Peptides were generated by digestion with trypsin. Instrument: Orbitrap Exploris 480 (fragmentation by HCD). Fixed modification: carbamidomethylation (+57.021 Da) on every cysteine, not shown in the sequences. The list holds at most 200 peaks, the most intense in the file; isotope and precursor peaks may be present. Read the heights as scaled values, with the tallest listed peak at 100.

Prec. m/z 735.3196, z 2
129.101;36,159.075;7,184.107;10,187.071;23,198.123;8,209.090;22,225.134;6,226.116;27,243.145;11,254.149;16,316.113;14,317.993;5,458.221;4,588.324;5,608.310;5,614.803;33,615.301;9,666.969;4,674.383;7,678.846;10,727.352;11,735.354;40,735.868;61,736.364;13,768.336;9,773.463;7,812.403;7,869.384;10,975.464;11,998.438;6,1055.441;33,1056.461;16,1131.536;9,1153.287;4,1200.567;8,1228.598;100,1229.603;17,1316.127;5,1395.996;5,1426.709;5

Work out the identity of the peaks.
608.310 = y5 | 768.336 = y6 | 869.384 = y7 | 998.438 = y8 | 1055.441 = y9 | 187.071 = b2 | 316.113 = b3 | 159.075 = a2

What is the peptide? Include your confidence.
{"GEEVGETCGYNVR": "99%"}

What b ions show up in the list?
b2 and b3.